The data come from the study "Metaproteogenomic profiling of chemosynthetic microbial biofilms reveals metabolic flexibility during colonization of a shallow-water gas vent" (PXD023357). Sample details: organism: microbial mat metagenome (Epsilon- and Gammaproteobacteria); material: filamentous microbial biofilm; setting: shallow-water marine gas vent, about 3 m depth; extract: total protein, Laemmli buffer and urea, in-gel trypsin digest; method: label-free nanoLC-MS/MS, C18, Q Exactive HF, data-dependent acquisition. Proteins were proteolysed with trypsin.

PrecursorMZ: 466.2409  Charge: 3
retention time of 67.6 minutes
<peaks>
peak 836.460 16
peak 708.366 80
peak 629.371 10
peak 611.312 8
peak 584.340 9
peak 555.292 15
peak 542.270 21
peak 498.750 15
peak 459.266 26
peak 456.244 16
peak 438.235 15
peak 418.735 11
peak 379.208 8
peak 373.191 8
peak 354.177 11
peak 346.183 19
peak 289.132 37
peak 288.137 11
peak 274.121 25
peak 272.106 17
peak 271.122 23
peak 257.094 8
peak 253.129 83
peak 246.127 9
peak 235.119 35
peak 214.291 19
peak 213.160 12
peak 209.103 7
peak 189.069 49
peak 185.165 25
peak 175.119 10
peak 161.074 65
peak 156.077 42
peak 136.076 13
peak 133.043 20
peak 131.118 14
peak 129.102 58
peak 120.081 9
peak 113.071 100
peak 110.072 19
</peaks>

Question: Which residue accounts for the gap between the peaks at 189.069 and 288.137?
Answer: The gap equals 99.068 and corresponds to valine (V), which has a residue mass of 99.068.

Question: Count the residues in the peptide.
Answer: 13 amino acid residues.

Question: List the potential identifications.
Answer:
- GMVLC(+57.02)KPGSITPH (secure, 99%)

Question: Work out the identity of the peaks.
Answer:
  156.08 y1
  253.13 y2
  354.18 y3
  611.31 y6
  708.37 y7
  836.46 y8
  418.74 y8++
  498.75 y9++
  555.29 y10++
  189.07 b2
  288.14 b3
  235.12 y2-H2O
  161.07 a2
  185.17 int VL-CO
  213.16 int VL
  246.13 int LC(+57.02)-CO
  274.12 int LC(+57.02)
  289.13 int C(+57.02)K
  373.19 int VLC(+57.02)
  456.24 int PGSIT
  110.07 Imm-H
  133.04 Imm-C(cam)